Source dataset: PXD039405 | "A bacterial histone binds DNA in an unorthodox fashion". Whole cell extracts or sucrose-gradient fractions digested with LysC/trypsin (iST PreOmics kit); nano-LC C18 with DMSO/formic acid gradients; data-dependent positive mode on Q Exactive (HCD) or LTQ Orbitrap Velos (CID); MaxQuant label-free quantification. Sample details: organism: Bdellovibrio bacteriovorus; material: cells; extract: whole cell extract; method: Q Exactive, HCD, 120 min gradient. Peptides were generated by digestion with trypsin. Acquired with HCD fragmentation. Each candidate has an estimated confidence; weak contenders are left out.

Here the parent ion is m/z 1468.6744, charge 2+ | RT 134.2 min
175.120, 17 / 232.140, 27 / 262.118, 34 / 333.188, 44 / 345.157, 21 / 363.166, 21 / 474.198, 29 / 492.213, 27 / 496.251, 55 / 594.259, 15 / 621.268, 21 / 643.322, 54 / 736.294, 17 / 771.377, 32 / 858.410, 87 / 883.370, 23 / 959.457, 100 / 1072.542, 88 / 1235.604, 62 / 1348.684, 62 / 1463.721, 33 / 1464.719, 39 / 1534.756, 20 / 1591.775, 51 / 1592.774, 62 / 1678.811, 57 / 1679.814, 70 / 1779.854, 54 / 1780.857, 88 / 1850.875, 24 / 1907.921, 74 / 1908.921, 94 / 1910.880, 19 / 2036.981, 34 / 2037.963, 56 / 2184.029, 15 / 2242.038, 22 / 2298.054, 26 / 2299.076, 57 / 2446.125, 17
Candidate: FNTEFGGFEGATSGADLYLTSQFYTGR
Match probability: 0.99
Mods: none; Error: +1.4 ppm; Bonds covered: 23 of 26; Source protein: Porin (B9G79_16030, A0A1Z3NC01); Location: 107-133; Species: Bdellovibrio bacteriovorus; Observed mass: 2935.334 Da
Peak assignments:
y1: 175.120
y2: 232.140
b2: 262.118
y3: 333.188
b3-H2O: 345.157
b3: 363.166
b4-H2O: 474.198
b4: 492.213
y4: 496.251
b5-H2O: 621.268
y5: 643.322
b7-NH3: 736.294
y6: 771.377
y7: 858.410
b8-NH3: 883.370
y8: 959.457
y9: 1072.542
y10: 1235.604
y11: 1348.684
y12: 1463.721
y12 M+1: 1464.719
y13: 1534.756
y14: 1591.775
y14 M+1: 1592.774
y15: 1678.811
y15 M+1: 1679.814
y16: 1779.854
y16 M+1: 1780.857
y17: 1850.875
y18: 1907.921
y18 M+1: 1908.921
y20: 2184.029
y22: 2298.054
y22 M+1: 2299.076